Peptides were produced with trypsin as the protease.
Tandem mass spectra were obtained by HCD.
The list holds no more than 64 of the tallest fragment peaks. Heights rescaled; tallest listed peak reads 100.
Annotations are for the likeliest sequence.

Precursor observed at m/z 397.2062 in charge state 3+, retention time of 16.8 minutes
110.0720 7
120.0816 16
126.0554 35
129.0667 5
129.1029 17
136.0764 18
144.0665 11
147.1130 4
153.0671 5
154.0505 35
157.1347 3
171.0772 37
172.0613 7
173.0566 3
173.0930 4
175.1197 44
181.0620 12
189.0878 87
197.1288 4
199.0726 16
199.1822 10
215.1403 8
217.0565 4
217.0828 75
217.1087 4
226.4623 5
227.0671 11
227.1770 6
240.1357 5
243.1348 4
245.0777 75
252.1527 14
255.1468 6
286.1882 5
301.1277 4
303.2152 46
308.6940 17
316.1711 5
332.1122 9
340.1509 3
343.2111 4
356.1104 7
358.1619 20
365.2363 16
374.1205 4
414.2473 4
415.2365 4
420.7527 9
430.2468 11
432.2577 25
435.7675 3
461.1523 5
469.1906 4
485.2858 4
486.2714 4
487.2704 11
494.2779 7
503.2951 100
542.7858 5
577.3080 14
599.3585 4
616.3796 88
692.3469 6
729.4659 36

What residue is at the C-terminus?
The residue is arginine (R).

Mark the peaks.
175.1197 = y1 +R, 303.2152 = y2 +K, 432.2577 = y3 +E, 503.2951 = y4 +A, 252.1527 = y4++, 616.3796 = y5 +L, 308.6940 = y5++, 729.4659 = y6 +L, 365.2363 = y6++, 487.2704 = y8++ +DE, 217.0828 = b2 +SE, 332.1122 = b3 +D, 461.1523 = b4 +E, 286.1882 = y2-NH3, 414.2473 = y3-H2O, 415.2365 = y3-NH3, 485.2858 = y4-H2O, 486.2714 = y4-NH3, 599.3585 = y5-NH3, 420.7527 = y7-H2O++, 542.7858 = y9-H2O++, 199.0726 = b2-H2O, 189.0878 = a2, 199.1822 = LL-CO internal, 215.1403 = EL-CO internal, 227.0671 = ED-H2O internal, 227.1770 = LL internal, 243.1348 = EL internal, 245.0777 = ED internal, 340.1509 = DEL-H2O internal, 356.1104 = EDE-H2O internal, 358.1619 = DEL internal, 374.1205 = EDE internal

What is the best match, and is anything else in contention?
1) SEDELLAEKR, 99%